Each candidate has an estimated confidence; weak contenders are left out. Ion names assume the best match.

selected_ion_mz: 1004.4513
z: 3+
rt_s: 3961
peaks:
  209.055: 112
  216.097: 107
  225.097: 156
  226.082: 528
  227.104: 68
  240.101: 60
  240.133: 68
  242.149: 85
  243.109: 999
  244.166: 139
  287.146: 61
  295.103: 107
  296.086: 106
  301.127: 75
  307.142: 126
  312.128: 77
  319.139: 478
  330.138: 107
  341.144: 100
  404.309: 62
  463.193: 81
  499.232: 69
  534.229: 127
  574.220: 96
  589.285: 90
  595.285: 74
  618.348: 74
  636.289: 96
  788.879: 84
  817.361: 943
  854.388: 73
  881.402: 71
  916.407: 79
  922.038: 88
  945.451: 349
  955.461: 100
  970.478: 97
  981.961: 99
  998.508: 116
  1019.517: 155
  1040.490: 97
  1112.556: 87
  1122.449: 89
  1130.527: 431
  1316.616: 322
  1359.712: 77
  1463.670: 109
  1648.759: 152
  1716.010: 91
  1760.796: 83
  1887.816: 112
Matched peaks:
319.14 y2
534.23 y4
817.36 y6
945.45 y7
1130.53 y9
1316.62 y10
1463.67 y11
1648.76 y13
243.11 b2
330.14 b3
301.13 y2-H2O
225.10 b2-H2O
226.08 b2-NH3
312.13 b3-H2O
216.10 int(QS)
463.19 int(QGYN)
499.23 int(PWSQ)
636.29 int(PWSQH)
Putative peptide: NQSQGYNQWQQGQFWGQKPWSQHY via the M+1 peak, probability 90%
Modified residues: none | Formula: C137H180N40O39 | Monoisotopic mass: 3009.3331 Da | Bonds covered: 10 of 23 | Protein match: Heterogeneous nuclear ribonucleoprotein U (HNRNPU, Q00839) | Residues: 797-820 | Neutral mass: 3010.332 Da (M+1 peak) | Order not shown by the fragments: N1-Q2, Q4-Q11, G12-Q13, G16-Q17, P19-W20, S21-Q22, H23-Y24

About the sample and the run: Species: Homo sapiens. Sample conditions: clinical group: rheumatoid arthritis; material: CD4+ T cells; method: LC-MS/MS Q Exactive. Dissociation method: HCD.